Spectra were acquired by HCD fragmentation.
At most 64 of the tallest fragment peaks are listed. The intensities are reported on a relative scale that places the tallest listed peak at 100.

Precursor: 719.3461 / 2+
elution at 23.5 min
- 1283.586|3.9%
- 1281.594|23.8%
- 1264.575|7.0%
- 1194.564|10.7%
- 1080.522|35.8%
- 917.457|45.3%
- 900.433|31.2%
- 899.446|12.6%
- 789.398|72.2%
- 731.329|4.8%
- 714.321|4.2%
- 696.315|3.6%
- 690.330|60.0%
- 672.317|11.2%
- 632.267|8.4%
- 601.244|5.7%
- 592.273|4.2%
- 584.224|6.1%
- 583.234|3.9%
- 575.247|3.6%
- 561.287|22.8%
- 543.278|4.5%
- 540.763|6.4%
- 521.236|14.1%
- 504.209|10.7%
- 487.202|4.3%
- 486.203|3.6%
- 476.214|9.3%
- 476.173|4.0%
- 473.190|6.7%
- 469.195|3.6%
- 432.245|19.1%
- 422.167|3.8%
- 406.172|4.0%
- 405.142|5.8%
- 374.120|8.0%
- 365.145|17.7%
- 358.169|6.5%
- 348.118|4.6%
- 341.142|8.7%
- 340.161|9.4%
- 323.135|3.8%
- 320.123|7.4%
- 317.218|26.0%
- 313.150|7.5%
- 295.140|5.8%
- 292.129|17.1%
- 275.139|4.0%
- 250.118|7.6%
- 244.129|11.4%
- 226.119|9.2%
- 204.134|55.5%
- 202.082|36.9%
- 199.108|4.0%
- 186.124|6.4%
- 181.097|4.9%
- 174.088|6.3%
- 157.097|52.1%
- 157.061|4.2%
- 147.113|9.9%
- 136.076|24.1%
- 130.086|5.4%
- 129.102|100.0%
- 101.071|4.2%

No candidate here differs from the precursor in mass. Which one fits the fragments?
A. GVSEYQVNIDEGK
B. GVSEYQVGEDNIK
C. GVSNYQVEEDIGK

C = GVSNYQVEEDIGK. Matched b and y ions: 7 for A, 5 for B and 16 for C.

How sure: 99%
Labelled peaks: 129.102 (a2), 789.398 (y7), 690.330 (y6), 204.134 (y2), 157.097 (b2), 917.457 (y8), 202.082 (int SN), 1080.522 (y9), 900.433 (y8-NH3), 317.218 (y3), 136.076 (immonium Y), 1281.594 (y11), 561.287 (y5), 432.245 (y4), 365.145 (int SNY), 292.129 (int YQ), 521.236 (b5), 899.446 (y8-H2O), 244.129 (b3), 672.317 (y6-H2O), 1194.564 (y10), 504.209 (b5-NH3), 147.113 (y1), 340.161 (b4-H2O), 226.119 (b3-H2O), 341.142 (b4-NH3), 632.267 (b6-NH3), 374.120 (int EED), 1264.575 (y11-NH3), 473.190 (int VEED), 358.169 (b4), 186.124 (y2-H2O), 540.763 (y9++), 174.088 (int SN-CO), 130.086 (y1-NH3), 731.329 (b7-NH3), 543.278 (y5-H2O), 487.202 (int EEDI), 101.071 (immonium Q), 406.172 (int NYQ)